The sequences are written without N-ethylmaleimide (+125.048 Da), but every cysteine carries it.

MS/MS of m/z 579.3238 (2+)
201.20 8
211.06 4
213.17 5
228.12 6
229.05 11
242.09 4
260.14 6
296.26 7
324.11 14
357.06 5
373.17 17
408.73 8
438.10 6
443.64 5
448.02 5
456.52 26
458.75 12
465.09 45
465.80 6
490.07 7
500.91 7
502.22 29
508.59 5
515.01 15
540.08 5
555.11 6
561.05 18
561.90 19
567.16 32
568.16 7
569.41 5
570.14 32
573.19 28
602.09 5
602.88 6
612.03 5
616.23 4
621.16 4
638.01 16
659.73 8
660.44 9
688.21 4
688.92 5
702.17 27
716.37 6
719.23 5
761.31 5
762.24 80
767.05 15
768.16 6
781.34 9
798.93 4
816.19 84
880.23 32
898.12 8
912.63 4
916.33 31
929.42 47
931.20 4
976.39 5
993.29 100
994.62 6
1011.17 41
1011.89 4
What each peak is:
* 201.20 = a2
* 211.06 = b2-H2O
* 229.05 = b2
* 242.09 = y2-H2O
* 260.14 = y2
* 324.11 = b3-H2O
* 373.17 = y3
* 408.73 = y7^2
* 438.10 = b4-H2O
* 465.09 = y8^2
* 502.22 = y4
* 515.01 = y9^2
* 567.16 = b5-H2O
* 570.14 = precursor-H2O^2
* 573.19 = y5
* 702.17 = y6
* 816.19 = y7
* 898.12 = b8
* 929.42 = y8
Likeliest peptide: EVINEAELIK
Posterior probability: 0.99
Close rivals: n/a
Chemical formula: C51H88N12O18 | Calculated monoisotopic mass: 1156.6340 Da | Error: -0.8 ppm | Matched intensity: 42% | Backbone bonds with an ion: 8 of 9 | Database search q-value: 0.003 | Residues whose order the peaks leave open: I9-K10

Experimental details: Protease: trypsin. Spectra from Orbitrap Fusion Lumos, fragmentation method CID. Low-resolution MS/MS; allow 0.5 m/z on fragment masses.